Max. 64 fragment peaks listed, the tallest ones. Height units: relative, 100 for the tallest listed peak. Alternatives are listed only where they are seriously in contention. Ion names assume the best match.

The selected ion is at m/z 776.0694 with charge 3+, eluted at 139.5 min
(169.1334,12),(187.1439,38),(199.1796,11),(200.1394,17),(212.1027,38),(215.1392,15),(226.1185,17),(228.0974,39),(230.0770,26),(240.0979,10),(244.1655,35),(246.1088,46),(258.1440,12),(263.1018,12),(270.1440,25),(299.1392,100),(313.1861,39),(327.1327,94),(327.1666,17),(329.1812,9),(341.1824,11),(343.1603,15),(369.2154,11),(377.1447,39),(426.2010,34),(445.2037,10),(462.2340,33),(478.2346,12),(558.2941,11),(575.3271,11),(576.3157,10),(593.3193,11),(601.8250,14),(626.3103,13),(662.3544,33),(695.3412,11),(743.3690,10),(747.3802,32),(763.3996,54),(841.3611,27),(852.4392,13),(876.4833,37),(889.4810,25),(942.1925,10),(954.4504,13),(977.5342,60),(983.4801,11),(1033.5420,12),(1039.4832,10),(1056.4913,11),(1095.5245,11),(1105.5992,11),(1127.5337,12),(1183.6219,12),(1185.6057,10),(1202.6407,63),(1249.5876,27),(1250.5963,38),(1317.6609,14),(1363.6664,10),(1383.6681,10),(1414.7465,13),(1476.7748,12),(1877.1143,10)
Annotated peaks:
478.2346,y4
662.3544,y6
763.3996,y7
876.4833,y8
977.5342,y9
1105.5992,y10
1202.6407,y11
601.8250,y11(2+)
327.1327,b2
426.2010,b3
626.3103,b5
200.1394,y2-18
329.1812,y3-18
1185.6057,y11-17
695.3412,b6-18
299.1392,a2
327.1666,int(PQT)
Candidate peptides:
* YYVLSSLSPNPQTLTALMEAK | secure, 99%
Modified residues: none
Calculated monoisotopic mass: 2325.1926 Da
Mass error: -2.7 ppm
Explained intensity: 40%
Bond coverage: 10 of 20
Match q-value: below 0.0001
Protein match: Microtubule-associated protein futsch,Electromotor neuron-associated protein 2 (MEDL_48354, A0A8S3TQ29)
Position in protein: 1329-1349
Species: Mytilus edulis

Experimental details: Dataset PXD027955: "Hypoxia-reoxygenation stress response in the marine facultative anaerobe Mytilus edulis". Source organism: Mytilus edulis. Sample conditions: material: digestive gland mitochondria; extract: phosphoprotein enrichment; treatment: normoxic control. Protease for the digest: trypsin. Data were collected on Q Exactive.